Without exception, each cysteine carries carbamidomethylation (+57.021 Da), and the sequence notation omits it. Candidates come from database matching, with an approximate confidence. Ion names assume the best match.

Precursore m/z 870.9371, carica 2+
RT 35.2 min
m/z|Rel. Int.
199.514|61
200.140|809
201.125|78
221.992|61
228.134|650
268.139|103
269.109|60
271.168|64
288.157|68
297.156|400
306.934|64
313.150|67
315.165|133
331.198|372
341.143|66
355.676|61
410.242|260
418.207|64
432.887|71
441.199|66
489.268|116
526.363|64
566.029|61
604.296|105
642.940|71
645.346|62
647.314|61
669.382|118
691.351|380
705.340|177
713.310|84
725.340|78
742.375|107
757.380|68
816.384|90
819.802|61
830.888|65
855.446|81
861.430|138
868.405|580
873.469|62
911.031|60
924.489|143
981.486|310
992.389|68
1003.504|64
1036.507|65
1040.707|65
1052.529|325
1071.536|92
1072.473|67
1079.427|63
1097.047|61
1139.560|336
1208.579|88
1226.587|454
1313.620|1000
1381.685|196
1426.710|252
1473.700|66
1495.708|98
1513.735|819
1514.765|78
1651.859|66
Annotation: {"a2": 200.140, "int. IS": 201.125, "b2": 228.134, "int. SLS": 288.157, "b3-H2O": 297.156, "b3": 315.165, "y3": 331.198, "b4-H2O": 410.242, "y5": 489.268, "y6": 604.296, "y7": 705.340, "b8-H2O": 742.375, "y15^2": 757.380, "b9-H2O": 855.446, "y8": 868.405, "b9": 873.469, "y9": 981.486, "y10": 1052.529, "y11": 1139.560, "y12-H2O": 1208.579, "y12": 1226.587, "y13": 1313.620, "y14": 1426.710, "y15-H2O": 1495.708, "y15": 1513.735}
Proposed peptide: NISLSSSAIYTDSAPSK
P(correct): 99%
Close rivals: nothing close
Precursor error: +1.1 ppm | Explained intensity: 70% | Bonds covered: 12 of 16 | Order not fixed by the main ion series: N1-I2, S13-A14, P15-K17

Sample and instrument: Sample details: run type: standard. The spectra were recorded with HCD fragmentation. The sample consists of synthetic peptides.